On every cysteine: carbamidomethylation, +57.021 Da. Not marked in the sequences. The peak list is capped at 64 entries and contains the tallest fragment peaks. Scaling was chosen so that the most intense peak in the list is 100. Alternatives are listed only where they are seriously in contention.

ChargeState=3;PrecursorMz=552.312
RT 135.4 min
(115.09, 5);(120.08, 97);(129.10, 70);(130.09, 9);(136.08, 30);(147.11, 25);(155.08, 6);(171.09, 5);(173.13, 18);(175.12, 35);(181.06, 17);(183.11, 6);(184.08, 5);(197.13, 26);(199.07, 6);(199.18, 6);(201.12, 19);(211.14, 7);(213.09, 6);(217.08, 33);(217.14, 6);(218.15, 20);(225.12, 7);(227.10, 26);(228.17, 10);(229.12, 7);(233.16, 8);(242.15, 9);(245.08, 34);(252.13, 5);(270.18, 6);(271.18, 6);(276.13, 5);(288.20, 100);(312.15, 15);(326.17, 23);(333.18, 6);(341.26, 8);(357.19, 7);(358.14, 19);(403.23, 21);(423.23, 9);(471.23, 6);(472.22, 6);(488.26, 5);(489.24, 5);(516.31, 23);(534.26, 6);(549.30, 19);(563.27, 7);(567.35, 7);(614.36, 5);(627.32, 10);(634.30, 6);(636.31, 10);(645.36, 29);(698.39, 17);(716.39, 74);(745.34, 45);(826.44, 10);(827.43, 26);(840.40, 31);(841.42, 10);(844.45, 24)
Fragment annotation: 175.12 y1 | 288.20 y2 | 403.23 y3 | 516.31 y4 | 645.36 y5 | 716.39 y6 | 844.45 y7 | 228.17 b2 | 341.26 b3 | 567.35 b5 | 698.39 b6 | 271.18 y2-NH3 | 826.44 y7-H2O | 827.43 y7-NH3 | 211.14 b2-NH3 | 358.14 int(PEM)
Putative peptide: VKIPEMLQAEIDLR [confident, 99%]
Mods: none; Elemental formula: C73H127N19O22S; Intensity explained: 36%; Cleavages seen: 11 of 13; Species: Mus musculus; Observed mass: 1653.914 Da; Residues the ladder does not order: V1-K2, P4-E5

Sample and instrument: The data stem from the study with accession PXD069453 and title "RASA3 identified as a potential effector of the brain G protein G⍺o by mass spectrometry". This one is from Mus musculus. Recorded for this sample: material: whole brain lysate immunoprecipitate; treatment: anti-Gαo IP, GTPγS; dose: 100 µM nucleotide; extract: gel plug in-gel tryptic digest. The digest was prepared with trypsin. The spectra come from Q Exactive Plus, and fragmentation was by HCD.